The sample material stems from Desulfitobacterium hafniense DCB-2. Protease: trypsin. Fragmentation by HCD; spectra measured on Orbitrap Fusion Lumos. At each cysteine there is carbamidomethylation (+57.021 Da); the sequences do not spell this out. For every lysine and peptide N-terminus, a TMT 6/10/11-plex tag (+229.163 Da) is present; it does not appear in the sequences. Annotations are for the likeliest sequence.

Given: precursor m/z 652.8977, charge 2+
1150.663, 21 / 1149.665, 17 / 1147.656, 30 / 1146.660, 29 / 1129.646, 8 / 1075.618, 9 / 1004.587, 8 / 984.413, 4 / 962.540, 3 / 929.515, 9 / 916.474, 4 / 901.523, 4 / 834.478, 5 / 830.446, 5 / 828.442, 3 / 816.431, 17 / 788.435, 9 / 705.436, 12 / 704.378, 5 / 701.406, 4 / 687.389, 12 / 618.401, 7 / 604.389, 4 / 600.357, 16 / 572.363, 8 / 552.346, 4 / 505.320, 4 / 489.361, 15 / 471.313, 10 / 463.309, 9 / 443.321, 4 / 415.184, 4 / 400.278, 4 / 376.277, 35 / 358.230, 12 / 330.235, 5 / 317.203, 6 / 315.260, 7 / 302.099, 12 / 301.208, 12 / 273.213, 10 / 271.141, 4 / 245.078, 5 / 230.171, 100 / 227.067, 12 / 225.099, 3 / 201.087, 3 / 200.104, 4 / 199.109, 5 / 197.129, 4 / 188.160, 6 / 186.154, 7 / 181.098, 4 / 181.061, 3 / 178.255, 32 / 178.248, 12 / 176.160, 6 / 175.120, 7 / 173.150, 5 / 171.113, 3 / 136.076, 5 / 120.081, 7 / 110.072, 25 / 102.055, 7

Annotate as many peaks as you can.
- whole tag, 230.171
- y1, 376.277
- b6, 816.431
- b4, 600.357
- y2, 489.361
- b2, 358.230
- b1, 301.208
- b5, 687.389
- y4, 705.436
- b3, 471.313
- a1, 273.213
- a6, 788.435
- b7, 929.515
- a4, 572.363
- y7, 1004.587
- imm E, 102.055
- y3, 618.401
- a2, 330.235
- y5, 834.478
- a7, 901.523
- a3, 443.321

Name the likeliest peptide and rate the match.
AGLESELK (prob. 0.99)

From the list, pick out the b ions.
b1, b2, b3, b4, b5, b6 and b7.

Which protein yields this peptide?
Nuclease SbcCD subunit C (Dhaf_0760, B8FW38), residues 757 to 764.